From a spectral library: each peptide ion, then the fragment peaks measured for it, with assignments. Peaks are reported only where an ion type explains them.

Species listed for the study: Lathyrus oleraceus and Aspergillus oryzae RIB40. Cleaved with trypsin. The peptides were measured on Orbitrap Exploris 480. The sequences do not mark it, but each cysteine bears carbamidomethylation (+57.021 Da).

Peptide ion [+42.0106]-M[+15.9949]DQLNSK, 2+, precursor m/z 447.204
#1 129.103: 18 <y1-H2O+>
#2 147.113: 14 <y1+>
#3 162.059: 14 <a1+>
#4 190.053: 100 <b1+>
#5 234.146: 15 <y2+>
#6 331.163: 5 <y3-NH3+>
#7 348.190: 18 <y3+>
#8 369.141: 9 <b3-CH4SO+>
#9 415.207: 24 <parent-CH4SO++>
#10 461.271: 12 <y4+>
#11 572.309: 6 <y5-NH3+>
#12 589.334: 9 <y5+>
#13 687.331: 9 <y6-NH3+>
#14 704.360: 65 <y6+>
Confidence in the match: 0.99

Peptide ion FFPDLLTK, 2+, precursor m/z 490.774
#1 120.081: 100 <imm F>
#2 129.102: 5 <y1-H2O+>
#3 130.086: 1 <y1-NH3+>
#4 147.113: 3 <y1+>
#5 213.087: 7 <internal PD>
#6 248.160: 6 <y2+>
#7 267.149: 49 <a2+>
#8 295.144: 5 <b2+>
#9 326.171: 18 <internal PDL>
#10 343.708: 22 <y6++>
#11 361.245: 5 <y3+>
#12 417.242: 1 <y7++>
#13 439.255: 6 <internal PDLL>
#14 474.329: 8 <y4+>
#15 540.303: 4 <internal PDLLT>
#16 589.356: 6 <y5+>
#17 668.395: 4 <y6-H2O+>
#18 669.387: 1 <y6-NH3+>
#19 686.410: 64 <y6+>
#20 833.482: 3 <y7+>
Confidence in the match: 0.99

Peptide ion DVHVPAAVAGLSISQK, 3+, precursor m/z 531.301
#1 130.087: 51 <y1-NH3+>
#2 147.113: 29 <y1+>
#3 173.092: 22 <y3-NH3++>
#4 173.129: 18 <internal LS-CO>
#5 201.124: 22 <internal LS>
#6 352.164: 47 <b3+>
#7 362.205: 49 <y3+>
#8 451.230: 92 <b4+>
#9 562.321: 56 <y5+>
#10 675.414: 20 <y6+>
#11 690.361: 100 <b7+>
#12 732.425: 75 <y7+>
#13 789.440: 20 <b8+>
#14 803.460: 44 <y8+>
Confidence in the match: 0.99

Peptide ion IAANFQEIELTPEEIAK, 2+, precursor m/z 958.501
#1 185.129: 54 <b2+>
#2 540.268: 32 <internal PEEIA>
#3 686.374: 100 <y6+>
#4 787.423: 63 <y7+>
#5 1029.554: 95 <y9+>
#6 1142.629: 78 <y10+>
#7 1271.697: 66 <y11+>
#8 1399.751: 35 <y12+>
#9 1546.801: 27 <y13+>
Confidence in the match: 0.99

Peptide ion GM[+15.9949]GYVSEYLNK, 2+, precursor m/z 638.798
#1 129.102: 27 <y1-H2O+>
#2 136.076: 82 <imm Y>
#3 141.067: 61 <b2-CH4SO+>
#4 147.114: 51 <y1+>
#5 205.064: 50 <b2+>
#6 261.156: 73 <y2+>
#7 262.085: 53 <b3+>
#8 374.245: 34 <y3+>
#9 753.382: 100 <y6+>
#10 852.446: 60 <y7+>
#11 1072.540: 92 <y9+>
Confidence in the match: 0.99